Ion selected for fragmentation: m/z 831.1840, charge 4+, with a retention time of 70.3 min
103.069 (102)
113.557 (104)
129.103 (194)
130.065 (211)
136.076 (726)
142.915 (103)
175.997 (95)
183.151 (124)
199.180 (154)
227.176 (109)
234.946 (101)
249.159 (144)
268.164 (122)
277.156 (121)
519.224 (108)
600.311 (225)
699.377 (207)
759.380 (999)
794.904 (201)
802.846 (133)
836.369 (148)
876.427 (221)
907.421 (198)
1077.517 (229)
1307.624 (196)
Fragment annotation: 836.369: y7 | 907.421: y8 | 1077.517: y10 | 1307.624: y12 | 759.380: y14 2+ | 794.904: y15 2+ | 876.427: y16 2+ | 600.311: b5 | 699.377: b6 | 129.103: y1-H2O | 199.180: int(LI-CO) | 227.176: int(LI) | 249.159: int(YL-CO) | 268.164: int(AVP) | 277.156: int(YL) | 136.076: Imm-Y
Best match: VKWDAVPGASGYLILYAPLTEGLAGDEKEMK
Confidence: 0.90
Other possibilities: none close
PTMs: none | Theoretical neutral mass: 3320.7003 Da | Intensity explained: 79% | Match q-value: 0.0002 | Organism: Homo sapiens | Order taken from the database: V1-A5, P7-L15, P18-L19, T20-E21, G22-L23, G25-K31

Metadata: Source species: Homo sapiens. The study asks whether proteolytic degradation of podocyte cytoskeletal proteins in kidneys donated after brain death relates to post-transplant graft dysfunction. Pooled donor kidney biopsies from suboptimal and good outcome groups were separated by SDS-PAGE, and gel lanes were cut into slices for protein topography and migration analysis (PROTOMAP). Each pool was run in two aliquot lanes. Sample details: run type: fraction series; material: kidney cortex biopsy, pooled; fraction: gel slice 04. Digestion enzyme: trypsin. What were the spectra measured on? Q Exactive HF.